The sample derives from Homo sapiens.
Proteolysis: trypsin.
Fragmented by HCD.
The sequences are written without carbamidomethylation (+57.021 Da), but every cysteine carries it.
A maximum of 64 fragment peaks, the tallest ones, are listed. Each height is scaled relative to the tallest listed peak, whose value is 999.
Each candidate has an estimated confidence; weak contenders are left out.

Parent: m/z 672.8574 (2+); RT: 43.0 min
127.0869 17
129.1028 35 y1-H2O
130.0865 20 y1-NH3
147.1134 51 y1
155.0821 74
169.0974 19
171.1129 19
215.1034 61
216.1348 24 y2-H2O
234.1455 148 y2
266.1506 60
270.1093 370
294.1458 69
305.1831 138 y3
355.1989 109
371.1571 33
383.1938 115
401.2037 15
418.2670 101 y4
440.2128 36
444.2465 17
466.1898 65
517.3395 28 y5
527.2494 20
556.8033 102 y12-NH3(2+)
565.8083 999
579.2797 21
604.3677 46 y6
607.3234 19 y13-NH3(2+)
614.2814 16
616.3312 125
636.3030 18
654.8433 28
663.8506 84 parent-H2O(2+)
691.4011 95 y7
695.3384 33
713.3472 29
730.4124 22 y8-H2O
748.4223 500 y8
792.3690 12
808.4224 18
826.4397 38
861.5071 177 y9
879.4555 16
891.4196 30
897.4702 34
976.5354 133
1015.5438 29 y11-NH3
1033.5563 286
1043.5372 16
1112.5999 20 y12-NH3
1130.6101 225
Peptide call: [Carbamyl]-ATPGNLGSSVLASK (prob. 90%)
Mods: carbamylation on the N-terminus; Chemical formula: C56H97N17O21; Calculated monoisotopic mass: 1343.7045 Da; Precursor mass error: -3.2 ppm; Matched intensity: 34%; Backbone bonds with an ion: 9 of 13; Protein: Phosphatidylinositol 5-phosphate 4-kinase type-2 alpha (PIP4K2A, P48426); Residues: 2-15; Organism: Homo sapiens